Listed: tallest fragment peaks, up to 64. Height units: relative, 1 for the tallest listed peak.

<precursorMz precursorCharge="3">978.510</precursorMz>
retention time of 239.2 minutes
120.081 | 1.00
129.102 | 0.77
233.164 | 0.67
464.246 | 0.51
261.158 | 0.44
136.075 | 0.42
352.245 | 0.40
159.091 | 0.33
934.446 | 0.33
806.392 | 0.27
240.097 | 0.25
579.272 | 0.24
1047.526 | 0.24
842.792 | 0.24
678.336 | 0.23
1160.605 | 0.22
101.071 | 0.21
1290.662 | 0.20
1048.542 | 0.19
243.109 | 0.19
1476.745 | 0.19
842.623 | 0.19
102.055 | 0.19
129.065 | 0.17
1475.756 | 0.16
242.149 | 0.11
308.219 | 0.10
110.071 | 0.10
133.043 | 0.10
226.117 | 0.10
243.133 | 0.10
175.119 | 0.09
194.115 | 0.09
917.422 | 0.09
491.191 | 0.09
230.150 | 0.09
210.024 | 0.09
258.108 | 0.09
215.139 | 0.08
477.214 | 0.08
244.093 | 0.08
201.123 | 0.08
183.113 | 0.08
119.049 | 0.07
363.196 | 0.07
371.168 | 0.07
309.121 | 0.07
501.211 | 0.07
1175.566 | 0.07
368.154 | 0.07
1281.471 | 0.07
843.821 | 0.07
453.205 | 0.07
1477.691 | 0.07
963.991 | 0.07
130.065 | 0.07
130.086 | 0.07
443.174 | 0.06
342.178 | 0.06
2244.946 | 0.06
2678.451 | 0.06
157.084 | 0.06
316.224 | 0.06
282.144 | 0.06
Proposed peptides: {"FLEQQNQVLQTKWELLQQVDTSTR picked at isotope +1": "likely"}
Neutral mass: 2932.508 Da (M+1 peak)
Annotated peaks:
y1	175.119
y3	363.196
y4	464.246
y5	579.272
y6	678.336
y7	806.392
y8	934.446
y9	1047.526
y10	1160.605
y12	1475.756
b2	261.158
y8-NH3	917.422
a2	233.164
int(LE-CO)	215.139
int(TK)	230.150
int(EQ-H2O)	240.097
int(LQ)	242.149
int(QN)	243.109
int(LE)	243.133
int(EQ)	258.108
int(QQN)	371.168
imm Q	101.071
imm E	102.055
imm F	120.081
imm W	159.091

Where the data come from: Sample species: Homo sapiens. Recorded for this sample: material: peripheral blood mononuclear cells; treatment: inflammatory stimulation; extract: cytoplasmic protein fraction; method: Q Exactive, shotgun LC-MS/MS. Digestion: trypsin. Precursor fragmentation: HCD.